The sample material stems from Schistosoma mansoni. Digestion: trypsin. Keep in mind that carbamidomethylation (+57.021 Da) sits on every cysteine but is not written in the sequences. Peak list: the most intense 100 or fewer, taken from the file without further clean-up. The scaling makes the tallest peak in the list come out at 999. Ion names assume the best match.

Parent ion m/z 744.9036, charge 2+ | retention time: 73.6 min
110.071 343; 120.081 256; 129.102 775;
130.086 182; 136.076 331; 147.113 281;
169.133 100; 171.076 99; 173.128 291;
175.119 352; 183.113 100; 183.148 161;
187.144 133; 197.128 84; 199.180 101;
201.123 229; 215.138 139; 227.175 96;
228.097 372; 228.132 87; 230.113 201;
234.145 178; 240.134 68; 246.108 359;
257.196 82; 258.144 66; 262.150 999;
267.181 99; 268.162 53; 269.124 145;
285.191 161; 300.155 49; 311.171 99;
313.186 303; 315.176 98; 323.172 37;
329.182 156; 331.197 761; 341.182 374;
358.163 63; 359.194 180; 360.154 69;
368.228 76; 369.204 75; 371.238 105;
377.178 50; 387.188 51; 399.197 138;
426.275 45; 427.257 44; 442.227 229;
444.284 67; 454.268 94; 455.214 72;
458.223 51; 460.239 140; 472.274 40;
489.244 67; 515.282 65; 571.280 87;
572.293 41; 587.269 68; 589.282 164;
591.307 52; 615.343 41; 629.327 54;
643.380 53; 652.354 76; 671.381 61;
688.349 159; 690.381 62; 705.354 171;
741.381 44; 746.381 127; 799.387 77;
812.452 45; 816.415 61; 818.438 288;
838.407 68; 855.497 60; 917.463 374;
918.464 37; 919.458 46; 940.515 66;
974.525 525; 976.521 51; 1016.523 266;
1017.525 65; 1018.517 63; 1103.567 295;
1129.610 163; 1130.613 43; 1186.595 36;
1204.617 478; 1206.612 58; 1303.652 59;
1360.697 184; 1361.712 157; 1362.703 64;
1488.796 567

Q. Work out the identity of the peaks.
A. y_1 at 175.12, y_2 at 262.15, y_3 at 377.18, y_5 at 591.31, y_6 at 705.35, y_7 at 818.44, y_9 at 974.53, y_10 at 1103.57, y_11 at 1204.62, y_13 at 1360.70, b_3 at 285.19, b_5 at 515.28, y_3-NH3 at 360.15, y_11-H2O at 1186.60, b_3-H2O at 267.18, b_3-NH3 at 268.16, b_4-H2O at 368.23, a_3 at 257.20, precursor at 1488.80, int GVT-H2O at 240.13, int GVT at 258.14, int LNT-H2O at 311.17, int LNT at 329.18, int GVTE at 387.19

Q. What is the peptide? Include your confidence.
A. KGVTEGVLNTLDSR (confidence 99%)
Another precursor seems to contribute: SGTILVTQVEEPSK/2 at m/z 744.40, with y_1 at 147.11, y_2 at 234.15, b_3 at 246.11, y_3 at 331.20, b_4 at 359.19, y_4 at 460.24, b_5 at 472.27, y_5 at 589.28, y_6 at 688.35, y_7 at 816.42, y_8 at 917.46, y_9 at 1016.52, y_10 at 1129.61